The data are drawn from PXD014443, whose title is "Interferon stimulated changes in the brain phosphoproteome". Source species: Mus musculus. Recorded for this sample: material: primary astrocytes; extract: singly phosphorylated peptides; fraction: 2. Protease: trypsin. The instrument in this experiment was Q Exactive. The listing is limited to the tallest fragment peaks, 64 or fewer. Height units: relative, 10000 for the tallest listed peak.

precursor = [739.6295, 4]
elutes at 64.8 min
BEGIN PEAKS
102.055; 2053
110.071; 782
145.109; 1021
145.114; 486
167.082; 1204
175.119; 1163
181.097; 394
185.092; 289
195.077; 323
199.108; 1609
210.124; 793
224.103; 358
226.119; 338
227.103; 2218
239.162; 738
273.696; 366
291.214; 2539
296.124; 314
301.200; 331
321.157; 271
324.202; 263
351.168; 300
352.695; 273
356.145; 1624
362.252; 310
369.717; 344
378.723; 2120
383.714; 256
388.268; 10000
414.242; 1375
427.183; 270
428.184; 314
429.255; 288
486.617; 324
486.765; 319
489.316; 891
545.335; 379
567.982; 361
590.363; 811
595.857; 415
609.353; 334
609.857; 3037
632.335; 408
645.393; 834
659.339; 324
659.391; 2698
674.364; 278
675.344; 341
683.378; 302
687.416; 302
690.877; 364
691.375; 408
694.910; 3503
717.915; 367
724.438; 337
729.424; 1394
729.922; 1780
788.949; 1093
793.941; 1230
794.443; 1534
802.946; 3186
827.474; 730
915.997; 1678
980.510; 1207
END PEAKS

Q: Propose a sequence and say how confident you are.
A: (+144.10)-K(+144.10)SSPK(+144.10)EEVASEPEEAAS(+79.97)PTTPK(+144.10)
Certainty: 0.99

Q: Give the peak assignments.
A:
ion	m/z
y1	291.21
y2	388.27
y3	489.32
y4	590.36
y5	687.42
b6^2	545.34
b7^2	609.86
b8^2	659.39
b9^2	694.91
b11^2	802.95
b12^3	567.98
b13^2	916.00
b14^2	980.51
y6-H3PO4^2	378.72
y7-H3PO4	827.47
y7-H3PO4^2	414.24
b10-H2O^2	729.42
b11-H2O^2	793.94
internal-SP-H2O	167.08
internal-PT-H2O	181.10
internal-SP	185.09
internal-PT	199.11
internal-EP	227.10
internal-EPE	356.15
internal-PEEA	427.18
imm E	102.06
whole tag	145.11
b10-H2O^2 13C	729.92
b11-H2O^2 13C	794.44

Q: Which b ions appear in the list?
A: b6, b7, b8, b9, b11, b12, b13 and b14.

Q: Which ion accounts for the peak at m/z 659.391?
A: The ion observed at m/z 659.391 is b8^2. It represents the first 8 residues (KSSPKEEV), charge 2+.

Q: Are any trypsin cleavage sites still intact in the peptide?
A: The number of missed sites is 2: after K1 and K5.